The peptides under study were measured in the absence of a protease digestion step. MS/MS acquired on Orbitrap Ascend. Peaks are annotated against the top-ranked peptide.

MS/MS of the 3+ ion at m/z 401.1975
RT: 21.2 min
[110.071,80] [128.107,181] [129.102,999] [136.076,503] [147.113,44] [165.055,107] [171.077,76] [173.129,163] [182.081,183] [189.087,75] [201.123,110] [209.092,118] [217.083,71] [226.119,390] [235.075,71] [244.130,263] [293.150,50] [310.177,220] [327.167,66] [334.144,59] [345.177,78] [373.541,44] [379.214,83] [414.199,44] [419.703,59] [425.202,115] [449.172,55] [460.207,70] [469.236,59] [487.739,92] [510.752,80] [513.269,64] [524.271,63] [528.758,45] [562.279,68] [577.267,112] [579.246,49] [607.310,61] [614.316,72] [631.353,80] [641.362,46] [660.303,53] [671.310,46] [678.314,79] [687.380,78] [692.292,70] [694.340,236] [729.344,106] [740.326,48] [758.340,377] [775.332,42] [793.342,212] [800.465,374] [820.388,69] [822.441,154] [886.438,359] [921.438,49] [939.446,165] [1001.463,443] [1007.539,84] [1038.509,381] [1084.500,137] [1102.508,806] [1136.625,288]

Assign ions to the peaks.
y9+ 1102.508 | immonium Y 136.076 | y8+ 1001.463 | y9-CH4SO+ 1038.509 | y6+ 758.340 | y7+ 886.438 | y6-CH4SO+ 694.340 | y2+ 310.177 | y1+ 182.081 | a2+ 173.129 | y7-CH4SO+ 822.441 | y9-H2O+ 1084.500 | y3+ 425.202 | b2+ 201.123 | b9++ 510.752 | b6+ 678.314 | internal-TDK 345.177 | b6-CH4SO+ 614.316 | internal-TDK-H2O 327.167 | b5-H2O+ 513.269 | y4+ 524.271 | y5-CH4SO+ 607.310 | internal-SM(ox)V 334.144 | internal-SM(ox)VD 449.172 | b6-H2O+ 660.303 | y2-NH3+ 293.150 | y6-H2O+ 740.326 | y5+ 671.310

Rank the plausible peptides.
VTDKSM(ox)VDKY
Conf.: 0.99

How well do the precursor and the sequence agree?
theoretical_mz=401.1972; error=+0.9 ppm.

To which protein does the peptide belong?
Proteasome adapter and scaffold protein ECM29 (ECPAS, Q5VYK3), residues 1150 to 1159.

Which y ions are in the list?
y1, y2, y3, y4, y5, y6, y7, y8 and y9.